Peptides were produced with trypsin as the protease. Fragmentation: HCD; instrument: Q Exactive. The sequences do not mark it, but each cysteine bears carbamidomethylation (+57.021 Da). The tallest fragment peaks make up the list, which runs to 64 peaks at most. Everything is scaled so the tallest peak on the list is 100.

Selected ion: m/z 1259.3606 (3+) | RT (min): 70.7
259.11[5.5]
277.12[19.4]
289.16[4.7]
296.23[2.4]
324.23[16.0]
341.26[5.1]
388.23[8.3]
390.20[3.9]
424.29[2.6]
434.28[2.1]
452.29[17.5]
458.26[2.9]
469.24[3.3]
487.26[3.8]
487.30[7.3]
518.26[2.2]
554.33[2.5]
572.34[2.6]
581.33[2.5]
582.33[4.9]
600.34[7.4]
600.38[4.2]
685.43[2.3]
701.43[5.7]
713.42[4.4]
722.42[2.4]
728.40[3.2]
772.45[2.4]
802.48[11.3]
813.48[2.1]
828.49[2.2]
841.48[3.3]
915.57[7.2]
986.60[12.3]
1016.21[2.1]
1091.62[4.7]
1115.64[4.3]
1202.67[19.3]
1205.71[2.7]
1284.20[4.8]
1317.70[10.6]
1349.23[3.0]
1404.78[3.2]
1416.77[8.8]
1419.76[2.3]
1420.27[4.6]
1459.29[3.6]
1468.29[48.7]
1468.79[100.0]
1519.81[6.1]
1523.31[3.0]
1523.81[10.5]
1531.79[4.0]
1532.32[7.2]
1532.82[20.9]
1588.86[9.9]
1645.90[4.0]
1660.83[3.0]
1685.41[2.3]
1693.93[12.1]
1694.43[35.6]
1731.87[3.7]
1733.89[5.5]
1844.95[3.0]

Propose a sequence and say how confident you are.
* EFLPILQPAAESGRPLLVIAEDVDSEALTTLVVNR 99%

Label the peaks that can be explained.
289.16 (y2+ +NR), 388.23 (y3+ +V), 487.30 (y4+ +V), 600.38 (y5+ +L), 701.43 (y6+ +T), 802.48 (y7+ +T), 915.57 (y8+ +L), 986.60 (y9+ +A), 1115.64 (y10+ +E), 1202.67 (y11+ +S), 1317.70 (y12+ +D), 1416.77 (y13+ +V), 1531.79 (y14+ +D), 1660.83 (y15+ +E), 1731.87 (y16+ +A), 1844.95 (y17+ +I), 1284.20 (y24++), 1419.76 (y27++ +AAE), 1468.29 (y28++ +P), 1532.32 (y29++ +Q), 1693.93 (y32++ +PIL), 277.12 (b2+ +EF), 390.20 (b3+ +L), 487.26 (b4+ +P), 600.34 (b5+ +I), 713.42 (b6+ +L), 841.48 (b7+ +Q), 1459.29 (y28-H2O++), 1523.31 (y29-H2O++), 1523.81 (y29-NH3++), 1685.41 (y32-NH3++), 259.11 (b2-H2O+), 469.24 (b4-H2O+), 582.33 (b5-H2O+), 572.34 (a5+), 685.43 (a6+), 813.48 (a7+), 324.23 (internal-LPI), 452.29 (internal-PILQ), 1420.27 (y27++ iso1), 1468.79 (y28++ iso1), 1532.82 (y29++ iso1), 1694.43 (y32++ iso1)

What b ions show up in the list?
b2, b3, b4, b5, b6 and b7.

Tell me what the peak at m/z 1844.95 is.
The peak at m/z 1844.95 belongs to y17+, i.e. the last 17 residues (IAEDVDSEALTTLVVNR), charge 1+.

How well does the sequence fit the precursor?
Using the theoretical m/z of 1259.3542, one obtains an error of +5.1 ppm.